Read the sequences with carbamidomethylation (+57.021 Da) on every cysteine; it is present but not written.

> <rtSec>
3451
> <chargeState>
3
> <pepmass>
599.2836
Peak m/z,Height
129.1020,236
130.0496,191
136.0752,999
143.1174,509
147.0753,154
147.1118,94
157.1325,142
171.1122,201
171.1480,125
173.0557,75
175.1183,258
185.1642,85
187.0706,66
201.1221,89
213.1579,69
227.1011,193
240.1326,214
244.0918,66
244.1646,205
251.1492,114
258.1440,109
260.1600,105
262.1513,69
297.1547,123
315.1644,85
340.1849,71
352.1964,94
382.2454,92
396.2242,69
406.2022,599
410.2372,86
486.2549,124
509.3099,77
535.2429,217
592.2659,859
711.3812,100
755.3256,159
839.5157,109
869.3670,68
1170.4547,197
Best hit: GIGSIVVGDENYGEGSSR (0.99)
Modifications: none | Elemental formula: C74H118N22O30 | Monoisotopic mass: 1794.8384 Da | Bonds covered: 10 of 17 | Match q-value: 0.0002 | Protein's organism: Nitrospira moscoviensis | Observed mass: 1794.829 Da | Order not fixed by the main ion series: G1-I2, G3-S4, I5-V7, G8-E10, G15-S16
Peak identities:
ion	m/z
imm Y	136.0752
y6	592.2659
y4	406.2022
a2	143.1174
y1	175.1183
y5	535.2429
internal IGS-H2O	240.1326
b2	171.1122
y11	1170.4547
y7	755.3256
b4-H2O	297.1547
internal IGS	258.1440
internal SI	201.1221
b5-H2O	410.2372
internal IV-CO	185.1642
b4	315.1644
b6-H2O	509.3099
internal GD	173.0557
y2	262.1513
internal IV	213.1579
y8	869.3670
internal EN	244.0918
internal GE	187.0706

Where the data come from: Sampled organism(s): Nitrospira moscoviensis. Sample details: run type: fraction series; strain: M-1; genome: NZ_CP011801.1; material: cells; medium: NOB mineral salts medium with nitrite; setting: membrane bioreactor, steady state; extract: soluble protein fraction, high pH reversed-phase fractionated; fraction: high pH fraction 3. Protease for the digest: trypsin. Acquisition was done on Q Exactive.